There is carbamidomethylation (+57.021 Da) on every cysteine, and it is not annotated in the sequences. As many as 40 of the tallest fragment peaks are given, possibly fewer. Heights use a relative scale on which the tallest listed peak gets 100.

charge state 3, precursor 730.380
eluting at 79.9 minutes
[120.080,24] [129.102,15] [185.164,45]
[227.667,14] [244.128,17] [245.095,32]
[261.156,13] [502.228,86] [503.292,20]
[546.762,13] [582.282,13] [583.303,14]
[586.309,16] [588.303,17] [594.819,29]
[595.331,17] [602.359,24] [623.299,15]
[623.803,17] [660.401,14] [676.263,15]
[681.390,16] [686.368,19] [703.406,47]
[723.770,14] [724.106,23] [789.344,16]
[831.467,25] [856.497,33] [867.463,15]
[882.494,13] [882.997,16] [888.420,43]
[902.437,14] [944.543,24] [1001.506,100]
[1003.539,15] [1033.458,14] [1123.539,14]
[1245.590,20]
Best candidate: VLDFEHFLPM[Oxidation]LQTVAK[Carbamyl]NK
Certainty: 0.35
Competing matches: VLDFEHFLP[Oxidation]MLQTVAK[Carbamyl]NK (0.05)
Localization is not certain.
Measured neutral mass: 2188.118 Da
Assignments (best match): 1001.506 is b8 | 703.406 is y6 | 185.164 is a2 | 888.420 is b7 | 245.095 is PM[Oxidation] internal | 594.819 is y10²⁺ | 831.467 is y7 | 602.359 is y5 | 120.080 is F immonium | 944.543 is y8 | 1245.590 is b10 | 503.292 is y4 | 244.128 is y2-NH3 | 623.803 is b10²⁺ 13C | 586.309 is y10-NH3²⁺ | 129.102 is y1-H2O | 623.299 is b10²⁺ | 261.156 is y2

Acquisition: Biological source: Homo sapiens. Experimental condition: material: colon biopsy tissue; clinical group: severe ulcerative colitis; treatment: none (no infliximab history). Digestion of the proteins employed trypsin. MS/MS on Orbitrap Exploris 480, fragmentation by HCD.